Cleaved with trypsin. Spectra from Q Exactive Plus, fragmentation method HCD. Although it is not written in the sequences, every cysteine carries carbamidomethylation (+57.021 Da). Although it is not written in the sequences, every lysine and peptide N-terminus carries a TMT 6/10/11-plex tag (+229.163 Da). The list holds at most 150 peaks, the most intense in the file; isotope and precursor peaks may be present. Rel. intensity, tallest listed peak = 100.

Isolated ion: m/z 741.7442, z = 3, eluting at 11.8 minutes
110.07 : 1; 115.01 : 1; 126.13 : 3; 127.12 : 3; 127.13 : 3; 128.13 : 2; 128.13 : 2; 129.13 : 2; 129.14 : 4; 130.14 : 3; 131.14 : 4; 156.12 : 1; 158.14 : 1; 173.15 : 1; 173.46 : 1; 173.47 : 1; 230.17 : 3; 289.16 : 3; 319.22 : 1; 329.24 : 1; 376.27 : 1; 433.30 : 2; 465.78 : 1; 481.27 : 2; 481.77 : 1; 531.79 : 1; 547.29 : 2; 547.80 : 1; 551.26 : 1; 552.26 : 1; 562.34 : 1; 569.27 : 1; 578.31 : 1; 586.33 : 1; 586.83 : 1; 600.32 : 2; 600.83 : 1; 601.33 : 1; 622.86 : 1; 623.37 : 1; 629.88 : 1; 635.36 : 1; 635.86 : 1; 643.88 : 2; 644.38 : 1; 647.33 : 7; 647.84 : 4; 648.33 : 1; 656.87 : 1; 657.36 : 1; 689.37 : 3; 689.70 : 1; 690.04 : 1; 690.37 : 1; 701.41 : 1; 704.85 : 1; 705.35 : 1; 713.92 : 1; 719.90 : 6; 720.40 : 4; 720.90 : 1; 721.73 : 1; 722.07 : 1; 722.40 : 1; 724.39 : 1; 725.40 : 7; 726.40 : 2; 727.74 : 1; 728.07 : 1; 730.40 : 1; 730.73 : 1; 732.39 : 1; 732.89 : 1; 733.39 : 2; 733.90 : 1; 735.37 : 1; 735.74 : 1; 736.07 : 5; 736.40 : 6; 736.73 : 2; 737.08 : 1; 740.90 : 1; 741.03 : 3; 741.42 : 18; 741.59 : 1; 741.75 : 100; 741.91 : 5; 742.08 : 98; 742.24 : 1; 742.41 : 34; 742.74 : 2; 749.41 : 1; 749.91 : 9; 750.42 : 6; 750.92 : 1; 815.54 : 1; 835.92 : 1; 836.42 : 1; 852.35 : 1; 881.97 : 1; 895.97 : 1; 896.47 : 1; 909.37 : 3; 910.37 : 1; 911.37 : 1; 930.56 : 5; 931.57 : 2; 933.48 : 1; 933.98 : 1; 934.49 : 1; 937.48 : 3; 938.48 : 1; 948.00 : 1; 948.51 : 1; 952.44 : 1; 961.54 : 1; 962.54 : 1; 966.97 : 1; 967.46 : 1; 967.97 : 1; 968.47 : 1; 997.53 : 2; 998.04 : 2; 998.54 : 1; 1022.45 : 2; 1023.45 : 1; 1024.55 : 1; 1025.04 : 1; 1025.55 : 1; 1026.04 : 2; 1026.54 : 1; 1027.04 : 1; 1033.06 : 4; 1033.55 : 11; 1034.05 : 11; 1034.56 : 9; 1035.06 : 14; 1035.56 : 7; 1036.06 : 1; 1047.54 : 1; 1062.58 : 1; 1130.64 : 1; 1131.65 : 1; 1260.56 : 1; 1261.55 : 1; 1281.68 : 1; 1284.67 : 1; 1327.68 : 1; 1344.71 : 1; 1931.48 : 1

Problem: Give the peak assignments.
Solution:
- 741.75: precursor 3+
- 742.08: precursor 3+ isotope
- 742.41: precursor 3+ 2nd isotope
- 749.91: b9 2+
- 647.33: y9 2+
- 725.40: y4
- 750.42: b9 2+ isotope
- 736.40: precursor-NH3 3+ isotope
- 736.07: precursor-NH3 3+
- 930.56: b4
- 647.84: y9 2+ isotope
- 129.14: reporter ion
- 131.14: reporter ion
- 127.13: reporter ion
- 937.48: y6
- 230.17: cleaved tag
- 127.12: reporter ion
- 126.13: reporter ion
- 130.14: reporter ion
- 128.13: reporter ion
- 643.88: b7 2+
- 742.74: precursor 3+ 3rd isotope
- 128.13: reporter ion
- 129.13: reporter ion
- 726.40: y4 isotope
- 931.57: b4 isotope
- 736.73: precursor-NH3 3+ 2nd isotope
- 547.29: y7 2+
- 433.30: y2
- 735.74: precursor-H2O 3+
- 644.38: b7 2+ isotope
- 938.48: y6 isotope
- 895.97: b11 2+
- 704.85: y10 2+
- 465.78: b4 2+
- 750.92: b9 2+ 2nd isotope
- 948.00: y12 2+
- 1130.64: b6
- 815.54: b3
- 896.47: b11 2+ isotope
- 648.33: y9 2+ 2nd isotope
- 948.51: y12 2+ isotope
- 547.80: y7 2+ isotope
- 562.34: y3
- 376.27: y1
- 635.36: b7-NH3 2+
- 329.24: b1
- 705.35: y10 2+ isotope
- 635.86: b7-NH3 2+ isotope
- 1131.65: b6 isotope

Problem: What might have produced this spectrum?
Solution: VKEDAERPDYEGK (almost certain, 99%)

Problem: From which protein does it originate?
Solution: Ubiquitin carboxyl-terminal hydrolase (CTHT_0032880, G0S5G5, Chaetomium thermophilum), residues 80 to 92.

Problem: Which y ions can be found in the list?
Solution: y1, y2, y3, y4, y6, y7, y9, y10 and y12.

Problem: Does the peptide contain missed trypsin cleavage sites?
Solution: The missed-cleavage count is 1, with no cut after K2.

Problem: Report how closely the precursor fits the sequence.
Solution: Since the calculated m/z is 741.7457, the error works out to -2.0 ppm.